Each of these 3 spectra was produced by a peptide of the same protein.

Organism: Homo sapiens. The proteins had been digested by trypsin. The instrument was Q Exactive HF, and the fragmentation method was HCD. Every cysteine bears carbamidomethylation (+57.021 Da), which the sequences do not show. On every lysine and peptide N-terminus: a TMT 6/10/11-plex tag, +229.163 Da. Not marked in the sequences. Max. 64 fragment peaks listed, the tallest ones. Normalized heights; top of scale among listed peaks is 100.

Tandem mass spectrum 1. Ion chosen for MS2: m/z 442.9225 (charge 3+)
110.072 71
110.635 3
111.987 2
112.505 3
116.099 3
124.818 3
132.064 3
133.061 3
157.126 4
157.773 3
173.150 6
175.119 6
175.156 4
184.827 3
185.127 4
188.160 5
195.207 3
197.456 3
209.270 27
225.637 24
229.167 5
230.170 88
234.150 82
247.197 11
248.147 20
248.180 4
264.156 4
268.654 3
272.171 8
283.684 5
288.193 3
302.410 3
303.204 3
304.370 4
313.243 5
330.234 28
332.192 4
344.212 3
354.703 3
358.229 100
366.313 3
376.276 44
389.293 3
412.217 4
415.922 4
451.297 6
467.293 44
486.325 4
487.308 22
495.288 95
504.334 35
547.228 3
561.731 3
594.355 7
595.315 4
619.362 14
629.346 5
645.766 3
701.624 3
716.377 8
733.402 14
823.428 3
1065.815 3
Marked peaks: y1 376.276, y2 504.334, y3 619.362, y4 733.402, b1 358.229, b2 495.288, b2++ 248.147, b3 594.355, b4++ 354.703, b5 823.428, b5++ 412.217, y2-H2O 486.325, y2-NH3 487.308, y4-NH3 716.377, a1 330.234, a2 467.293, H immonium 110.072, whole tag 230.170
Assignment: QHVNDQK
Conf.: 99%
Other possibilities: none

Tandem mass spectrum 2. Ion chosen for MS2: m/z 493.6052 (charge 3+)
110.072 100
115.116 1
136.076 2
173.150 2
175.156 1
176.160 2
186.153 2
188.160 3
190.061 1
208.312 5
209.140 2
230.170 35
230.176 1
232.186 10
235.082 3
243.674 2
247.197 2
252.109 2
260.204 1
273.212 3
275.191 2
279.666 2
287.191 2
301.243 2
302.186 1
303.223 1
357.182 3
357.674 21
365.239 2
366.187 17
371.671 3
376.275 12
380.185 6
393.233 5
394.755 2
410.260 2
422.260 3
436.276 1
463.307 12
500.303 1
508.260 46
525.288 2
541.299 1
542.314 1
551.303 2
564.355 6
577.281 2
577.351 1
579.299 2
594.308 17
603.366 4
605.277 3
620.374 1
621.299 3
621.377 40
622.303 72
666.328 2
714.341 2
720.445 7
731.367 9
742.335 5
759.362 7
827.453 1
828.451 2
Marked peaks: y1 376.275, y2 463.307, y3 564.355, y4 621.377, y5 720.445, b1 393.233, b2 508.260, b3 622.303, b4 759.362, b4++ 380.185, y4-H2O 603.366, y4-H2O++ 302.186, b3-NH3 605.277, b4-NH3 742.335, b4-NH3++ 371.671, a1 365.239, a3 594.308, a4 731.367, internal NH 252.109, H immonium 110.072, Y immonium 136.076, whole tag 230.170
Assignment: YDNHVGTSK
Conf.: 99%
Other possibilities: none

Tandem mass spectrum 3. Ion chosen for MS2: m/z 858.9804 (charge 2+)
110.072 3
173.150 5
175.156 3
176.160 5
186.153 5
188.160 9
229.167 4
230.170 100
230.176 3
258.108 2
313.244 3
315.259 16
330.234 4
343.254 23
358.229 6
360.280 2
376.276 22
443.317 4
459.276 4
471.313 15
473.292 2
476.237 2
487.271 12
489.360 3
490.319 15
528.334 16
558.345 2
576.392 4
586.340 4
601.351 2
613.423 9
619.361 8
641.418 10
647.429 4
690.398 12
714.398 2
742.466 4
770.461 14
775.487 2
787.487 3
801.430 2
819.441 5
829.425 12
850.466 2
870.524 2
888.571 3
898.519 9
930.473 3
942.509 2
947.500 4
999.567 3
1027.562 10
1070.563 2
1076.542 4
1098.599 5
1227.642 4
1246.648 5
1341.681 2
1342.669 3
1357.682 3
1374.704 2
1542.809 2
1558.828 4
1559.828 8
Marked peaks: y1 376.276, y2 490.319, y3 619.361, y4 690.398, y5 819.441, y6 947.500, y7 1076.542, y9 1246.648, y10 1374.704, b1 343.254, b2 471.313, b3 528.334, b4 641.418, b5 770.461, b6 898.519, b7 1027.562, b8 1098.599, b9 1227.642, b10 1341.681, y2-NH3 473.292, y3-H2O 601.351, y5-H2O 801.430, y6-NH3 930.473, y10-NH3 1357.682, a1 315.259, a2 443.317, a4 613.423, a5 742.466, a6 870.524, a7 999.567, p-NH3++ 850.466, internal EQ 258.108, whole tag 230.170
Assignment: LQGLEQEAENK
Conf.: 99%
Other possibilities: none

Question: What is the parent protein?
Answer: Cingulin (CGN, Q9P2M7).

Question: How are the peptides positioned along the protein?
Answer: YDNHVGTSK (241-249), LQGLEQEAENK (943-953), QHVNDQK (1094-1100).

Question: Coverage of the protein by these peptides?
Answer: Coverage: 27 of 1203 residues, 2%.